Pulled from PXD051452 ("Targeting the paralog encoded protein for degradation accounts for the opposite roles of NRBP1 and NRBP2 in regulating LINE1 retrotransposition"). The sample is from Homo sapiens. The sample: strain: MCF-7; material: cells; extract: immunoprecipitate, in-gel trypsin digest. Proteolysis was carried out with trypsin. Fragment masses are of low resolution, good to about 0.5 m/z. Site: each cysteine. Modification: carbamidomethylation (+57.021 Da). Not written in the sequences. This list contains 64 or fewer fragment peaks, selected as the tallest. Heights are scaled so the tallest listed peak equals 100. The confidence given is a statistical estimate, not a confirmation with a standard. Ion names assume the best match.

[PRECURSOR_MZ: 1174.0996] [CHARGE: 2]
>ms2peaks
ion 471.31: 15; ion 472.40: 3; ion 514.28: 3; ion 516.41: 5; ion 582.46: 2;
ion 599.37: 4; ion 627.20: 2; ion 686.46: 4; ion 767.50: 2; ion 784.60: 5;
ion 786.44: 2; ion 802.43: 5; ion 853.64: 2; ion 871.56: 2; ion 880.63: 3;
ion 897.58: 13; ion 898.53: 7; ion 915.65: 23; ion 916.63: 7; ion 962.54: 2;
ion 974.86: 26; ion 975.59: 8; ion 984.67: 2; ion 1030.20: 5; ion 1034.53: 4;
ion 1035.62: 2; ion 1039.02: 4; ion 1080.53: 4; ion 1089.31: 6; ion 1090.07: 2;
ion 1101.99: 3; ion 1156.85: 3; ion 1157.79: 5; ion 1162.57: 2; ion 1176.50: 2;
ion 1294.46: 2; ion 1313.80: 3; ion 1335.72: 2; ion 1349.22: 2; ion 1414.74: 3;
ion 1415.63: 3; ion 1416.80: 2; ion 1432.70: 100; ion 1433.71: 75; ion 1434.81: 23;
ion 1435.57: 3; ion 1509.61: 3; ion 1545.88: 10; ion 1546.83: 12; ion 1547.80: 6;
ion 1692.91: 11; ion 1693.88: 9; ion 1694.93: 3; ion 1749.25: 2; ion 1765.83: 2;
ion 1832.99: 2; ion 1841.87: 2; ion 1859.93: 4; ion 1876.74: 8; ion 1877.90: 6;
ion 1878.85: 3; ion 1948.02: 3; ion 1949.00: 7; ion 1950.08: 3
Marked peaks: 471.31 -> y4; 472.40 -> y4 13C; 599.37 -> y5; 802.43 -> b8; 897.58 -> b9-H2O; 915.65 -> b9; 916.63 -> b9 13C; 974.86 -> y18^2; 984.67 -> a10; 1034.53 -> y9; 1035.62 -> y9 13C; 1089.31 -> y20^2; 1313.80 -> b13; 1335.72 -> y12; 1414.74 -> y13-H2O; 1415.63 -> y13-NH3; 1416.80 -> y13-NH3 13C; 1432.70 -> y13; 1433.71 -> y13 13C; 1545.88 -> y14; 1546.83 -> y14 13C; 1692.91 -> y15; 1693.88 -> y15 13C; 1832.99 -> y17-H2O; 1859.93 -> b18-NH3; 1948.02 -> y18
Candidate: GITQPSAFIPTAESNSFQPQVK
Chance of being right: 0.90
Not ruled out: n/a
Modifications: none; Calculated monoisotopic mass: 2346.1856 Da; Mass error: -0.4 ppm; Bonds covered: 9 of 21; Species: Homo sapiens; Neutral mass: 2346.185 Da; Residues whose order the peaks leave open: G1-I2, T3-Q4, P5-A7, T11-E13, S14-F17, P19-K22